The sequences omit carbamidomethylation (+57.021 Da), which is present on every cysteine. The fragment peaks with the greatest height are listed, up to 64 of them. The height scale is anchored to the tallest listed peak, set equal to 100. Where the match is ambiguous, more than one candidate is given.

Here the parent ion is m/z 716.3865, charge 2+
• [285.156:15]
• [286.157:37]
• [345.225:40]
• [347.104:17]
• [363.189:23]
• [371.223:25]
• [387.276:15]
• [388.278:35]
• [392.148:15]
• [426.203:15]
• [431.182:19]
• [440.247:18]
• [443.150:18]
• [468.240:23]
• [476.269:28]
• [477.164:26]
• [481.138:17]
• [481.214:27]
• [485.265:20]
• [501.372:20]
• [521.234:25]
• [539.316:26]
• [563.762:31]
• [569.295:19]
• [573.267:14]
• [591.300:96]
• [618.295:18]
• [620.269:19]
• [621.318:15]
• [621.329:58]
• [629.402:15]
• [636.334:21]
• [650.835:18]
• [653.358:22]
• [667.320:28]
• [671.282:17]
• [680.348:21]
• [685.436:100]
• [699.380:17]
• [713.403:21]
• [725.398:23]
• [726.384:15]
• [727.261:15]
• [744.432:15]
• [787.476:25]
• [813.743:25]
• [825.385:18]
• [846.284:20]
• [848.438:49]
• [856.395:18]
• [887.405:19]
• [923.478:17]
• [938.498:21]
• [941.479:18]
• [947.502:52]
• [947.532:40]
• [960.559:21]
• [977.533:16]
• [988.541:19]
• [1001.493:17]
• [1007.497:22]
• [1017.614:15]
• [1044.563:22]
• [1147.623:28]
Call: NAVSLVSAVDITDK
Est. probability: 0.90
Other contenders: none close
Modified residues: none | Formula: C61H106N16O23 | Calculated mass: 1430.7617 Da | Precursor mass error: -2.3 ppm | Intensity explained: 22% | Bonds covered: 6 of 13 | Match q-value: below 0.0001 | From protein: Homoaconitase, mitochondrial (lys2, Q9UT74) | Neutral mass: 1430.758 Da | Residues whose order the peaks leave open: N1-V3, S4-L5, S7-V9, T12-K14
Peaks accounted for: 591.30 y_5 | 947.50 y_9 | 848.44 y_8 | 476.27 y_4 | 1147.62 y_11 | 468.24 b_5-NH3 | 363.19 y_3 | 653.36 b_7-H2O | 938.50 b_10-H2O | 285.16 b_3

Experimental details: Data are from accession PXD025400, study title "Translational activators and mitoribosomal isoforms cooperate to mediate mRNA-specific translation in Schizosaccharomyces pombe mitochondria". The sample under study is from Schizosaccharomyces pombe 927. Anti-cMyc immunoprecipitation from mitochondria (Mg2+), short SDS-PAGE migration, Coomassie staining, in-gel trypsin digestion; nanoElute C18 Aurora column 100 min gradient, timsTOF Pro PASEF DDA, m/z 100-1700. The sample: material: mitochondria; extract: anti-cMyc immunoprecipitate. The protease here was trypsin. The instrument in this experiment was timsTOF Pro.